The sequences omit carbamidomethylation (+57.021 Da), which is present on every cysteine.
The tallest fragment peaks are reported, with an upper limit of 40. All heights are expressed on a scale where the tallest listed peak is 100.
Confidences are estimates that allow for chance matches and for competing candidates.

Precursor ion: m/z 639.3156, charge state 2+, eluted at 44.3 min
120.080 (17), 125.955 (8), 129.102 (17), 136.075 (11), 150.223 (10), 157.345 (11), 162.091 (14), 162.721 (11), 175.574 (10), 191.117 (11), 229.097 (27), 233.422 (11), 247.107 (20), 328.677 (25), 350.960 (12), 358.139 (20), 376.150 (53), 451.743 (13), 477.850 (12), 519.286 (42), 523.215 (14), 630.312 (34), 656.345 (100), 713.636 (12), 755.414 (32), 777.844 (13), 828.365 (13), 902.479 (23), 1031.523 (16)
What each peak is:
ion	m/z
y5+	519.286
y6+	656.345
y6++	328.677
y7+	755.414
y8+	902.479
y8++	451.743
y9+	1031.523
b2+	247.107
b3+	376.150
b4+	523.215
b2-H2O+	229.097
b3-H2O+	358.139
b7-H2O+	828.365
a1+	162.091
prec-H2O++	630.312
imm F	120.080
Likeliest peptide: (ac)-FGEFVHSLSGR, probability 0.85 / none of these, probability 0.15
Modified residues: acetylation on the N-terminus; Chemical formula: C58H84N16O17; Calculated monoisotopic mass: 1276.6200 Da; Precursor error: -2.7 ppm; Share of listed intensity explained: 75%; Bonds covered: 5 of 10; Protein: Leucine dehydrogenase (Fjoh_2201, A5FHT8); Taxon: Flavobacterium johnsoniae; Measured neutral mass: 1276.617 Da

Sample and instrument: The sample was obtained from Flavobacterium johnsoniae UW101. Recorded for this sample: strain: UW101; extract: SDS-PAGE gel bands, trypsin digest. The proteins were cleaved with trypsin. MS/MS acquired on Orbitrap Fusion Lumos.